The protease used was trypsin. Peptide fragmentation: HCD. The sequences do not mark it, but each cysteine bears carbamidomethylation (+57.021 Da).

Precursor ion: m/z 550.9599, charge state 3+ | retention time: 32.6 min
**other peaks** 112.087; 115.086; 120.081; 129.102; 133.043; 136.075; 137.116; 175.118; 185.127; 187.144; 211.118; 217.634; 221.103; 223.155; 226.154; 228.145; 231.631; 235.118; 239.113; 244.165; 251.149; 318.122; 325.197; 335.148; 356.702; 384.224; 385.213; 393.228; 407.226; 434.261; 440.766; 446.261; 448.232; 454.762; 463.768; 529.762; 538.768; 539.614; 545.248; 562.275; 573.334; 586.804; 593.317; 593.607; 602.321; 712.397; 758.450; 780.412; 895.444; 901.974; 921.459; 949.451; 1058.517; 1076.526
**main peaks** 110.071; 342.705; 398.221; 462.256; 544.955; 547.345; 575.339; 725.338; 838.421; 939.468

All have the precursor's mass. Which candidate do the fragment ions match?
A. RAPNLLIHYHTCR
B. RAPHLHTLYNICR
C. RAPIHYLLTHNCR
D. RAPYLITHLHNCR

Answer B: RAPHLHTLYNICR. Counting the matched b and y ions gives 4 for A, 19 for B, 7 for C and 4 for D.

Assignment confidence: 99%
Peaks accounted for: 175.118 y1; 335.148 y2; 448.232 y3; 562.275 y4; 725.338 y5; 838.421 y6; 939.468 y7; 1076.526 y8; 538.768 y8^2; 228.145 b2; 325.197 b3; 462.256 b4; 231.631 b4^2; 575.339 b5; 712.397 b6; 356.702 b6^2; 407.226 b7^2; 463.768 b8^2; 602.321 b10^2; 318.122 y2-NH3; 545.248 y4-NH3; 921.459 y7-H2O; 1058.517 y8-H2O; 529.762 y8-H2O^2; 211.118 b2-NH3; 398.221 b7-H2O^2; 454.762 b8-H2O^2; 593.317 b10-H2O^2; 434.261 a4; 547.345 a5; 544.955 precursor-H2O^3; 221.103 internal HT-H2O; 223.155 internal HL-CO; 235.118 internal PH; 239.113 internal HT; 251.149 internal HL; 110.071 Imm-H; 112.087 Imm-R-NH3; 133.043 Imm-C(cam); 136.075 Imm-Y